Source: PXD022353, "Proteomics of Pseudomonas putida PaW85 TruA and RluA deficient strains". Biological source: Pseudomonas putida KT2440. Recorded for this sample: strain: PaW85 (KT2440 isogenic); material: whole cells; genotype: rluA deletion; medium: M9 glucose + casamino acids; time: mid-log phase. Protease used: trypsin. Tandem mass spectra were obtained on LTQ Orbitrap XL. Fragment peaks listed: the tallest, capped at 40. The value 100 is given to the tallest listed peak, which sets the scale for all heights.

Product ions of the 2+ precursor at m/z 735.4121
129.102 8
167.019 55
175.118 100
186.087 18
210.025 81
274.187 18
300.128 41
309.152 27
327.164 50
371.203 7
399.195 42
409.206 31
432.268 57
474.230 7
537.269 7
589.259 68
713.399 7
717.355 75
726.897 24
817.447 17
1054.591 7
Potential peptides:
- ANNVVAIAGIDTRR (confidence 90%)
Calculated monoisotopic mass: 1468.8110 Da | Error: -0.9 ppm | Matched intensity: 40% | Backbone bonds with an ion: 5 of 13 | Protein's organism: Pseudomonas putida
Ions assigned: 175.12 y1, 432.27 y3, 399.20 b4, 300.13 b3, 726.90 parent-NH3^2, 186.09 b2, 1054.59 y10-NH3, 371.20 a4